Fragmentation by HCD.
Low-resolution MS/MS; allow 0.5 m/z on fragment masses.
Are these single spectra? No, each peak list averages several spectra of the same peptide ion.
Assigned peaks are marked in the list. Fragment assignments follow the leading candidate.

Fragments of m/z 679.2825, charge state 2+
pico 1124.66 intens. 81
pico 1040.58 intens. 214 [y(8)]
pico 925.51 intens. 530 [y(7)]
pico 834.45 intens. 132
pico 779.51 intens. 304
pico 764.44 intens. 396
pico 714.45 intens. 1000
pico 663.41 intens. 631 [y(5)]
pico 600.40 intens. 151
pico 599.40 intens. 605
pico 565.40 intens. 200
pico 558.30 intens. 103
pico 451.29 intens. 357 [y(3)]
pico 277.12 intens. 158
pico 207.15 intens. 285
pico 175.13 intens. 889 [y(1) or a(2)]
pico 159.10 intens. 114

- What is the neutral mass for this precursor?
  1356.550 Da, i.e. (m/z − 1.00728) × 2.

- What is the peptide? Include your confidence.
  SDDDFDVLM[Oxidation]ER
Estimated confidence: high, 99%

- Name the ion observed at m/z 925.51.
  m/z 925.51, ion y(7), the last 7 residues (FDVLMER), charge 1+.